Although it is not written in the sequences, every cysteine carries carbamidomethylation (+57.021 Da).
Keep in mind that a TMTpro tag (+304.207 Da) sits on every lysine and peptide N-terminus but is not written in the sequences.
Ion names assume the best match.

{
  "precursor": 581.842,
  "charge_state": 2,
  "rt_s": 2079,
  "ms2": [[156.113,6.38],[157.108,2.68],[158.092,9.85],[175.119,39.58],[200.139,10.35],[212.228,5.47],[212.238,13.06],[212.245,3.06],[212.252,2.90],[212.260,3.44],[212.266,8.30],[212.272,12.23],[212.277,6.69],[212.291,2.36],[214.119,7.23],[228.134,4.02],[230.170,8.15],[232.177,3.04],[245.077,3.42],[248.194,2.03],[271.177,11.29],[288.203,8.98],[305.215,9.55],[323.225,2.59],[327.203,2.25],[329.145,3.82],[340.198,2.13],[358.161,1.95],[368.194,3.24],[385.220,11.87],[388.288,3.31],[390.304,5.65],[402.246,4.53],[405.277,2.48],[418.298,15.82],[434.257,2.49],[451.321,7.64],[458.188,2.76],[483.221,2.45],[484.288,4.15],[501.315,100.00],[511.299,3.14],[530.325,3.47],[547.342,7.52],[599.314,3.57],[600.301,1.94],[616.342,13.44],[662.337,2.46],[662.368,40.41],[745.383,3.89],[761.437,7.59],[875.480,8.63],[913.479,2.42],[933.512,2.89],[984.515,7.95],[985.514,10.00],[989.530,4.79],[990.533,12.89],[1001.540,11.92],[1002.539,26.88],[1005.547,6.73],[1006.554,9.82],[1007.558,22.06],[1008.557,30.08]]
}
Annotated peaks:
175.119: y1 +R
288.203: y2 +I
402.246: y3 +N
501.315: y4 +V
616.342: y5 +D
745.383: y6 +E
418.298: b1 +L
547.342: b2 +E
662.368: b3 +D
761.437: b4 +V
875.480: b5 +N
157.108: y1-H2O
158.092: y1-NH3
271.177: y2-NH3
385.220: y3-NH3
484.288: y4-NH3
599.314: y5-NH3
390.304: a1
200.139: int NI-CO
214.119: int VN
228.134: int NI
245.077: int ED
327.203: int VNI
329.145: int DVN
458.188: int EDVN
305.215: tag ion
Call: LEDVNIR (0.99)
Mods: only the fixed ones; Elemental formula: C44[13C]7H88N12[15N]2O16; Monoisotopic mass: 1161.6678 Da; Share of listed intensity explained: 56%; Bonds covered: 6 of 6; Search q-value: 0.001; Taxon: Rattus norvegicus; Precursor neutral mass: 1161.669 Da; Residues whose order the peaks leave open: none

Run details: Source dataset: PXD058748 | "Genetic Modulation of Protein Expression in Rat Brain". Sample organism: Rattus norvegicus. Experimental condition: material: whole brain. Enzymatic digestion was performed using trypsin. Tandem mass spectra were obtained on Orbitrap Fusion by means of HCD fragmentation.